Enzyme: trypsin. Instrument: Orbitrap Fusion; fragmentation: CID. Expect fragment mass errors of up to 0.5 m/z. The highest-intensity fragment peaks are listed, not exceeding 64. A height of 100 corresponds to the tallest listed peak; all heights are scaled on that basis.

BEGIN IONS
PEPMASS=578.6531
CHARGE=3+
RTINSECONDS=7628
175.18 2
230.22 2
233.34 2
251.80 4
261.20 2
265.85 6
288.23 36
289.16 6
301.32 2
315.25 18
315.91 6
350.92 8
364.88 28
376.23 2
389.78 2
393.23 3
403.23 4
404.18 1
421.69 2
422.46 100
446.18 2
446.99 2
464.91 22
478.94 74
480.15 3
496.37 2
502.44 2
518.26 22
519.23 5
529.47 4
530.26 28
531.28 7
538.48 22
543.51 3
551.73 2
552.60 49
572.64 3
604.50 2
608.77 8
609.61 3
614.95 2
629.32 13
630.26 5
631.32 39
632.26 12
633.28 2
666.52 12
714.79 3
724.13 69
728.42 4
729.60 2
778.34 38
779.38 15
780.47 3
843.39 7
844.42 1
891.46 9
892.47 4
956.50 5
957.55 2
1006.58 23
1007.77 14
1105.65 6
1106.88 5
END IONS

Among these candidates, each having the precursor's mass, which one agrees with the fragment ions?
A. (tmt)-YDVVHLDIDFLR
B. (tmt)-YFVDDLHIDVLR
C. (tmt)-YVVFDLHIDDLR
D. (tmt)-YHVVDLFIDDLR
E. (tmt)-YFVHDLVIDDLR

D: (tmt)-YHVVDLFIDDLR. Compare the matched b and y ions: 13 for A, 9 for B, 13 for C, 28 for D and 18 for E.

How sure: secure
Fragment annotation:
175.18 y1
288.23 y2
403.23 y3
518.26 y4
631.32 y5
778.34 y6
891.46 y7
1006.58 y8
1105.65 y9
393.23 b1
530.26 b2
265.85 b2++
629.32 b3
315.25 b3++
728.42 b4
364.88 b4++
843.39 b5
422.46 b5++
956.50 b6
478.94 b6++
552.60 b7++
608.77 b8++
666.52 b9++
724.13 b10++
404.18 y3 isotope
519.23 y4 isotope
531.28 b2 isotope
630.26 b3 isotope
632.26 y5 isotope
729.60 b4 isotope
779.38 y6 isotope
844.42 b5 isotope
892.47 y7 isotope
957.55 b6 isotope
1007.77 y8 isotope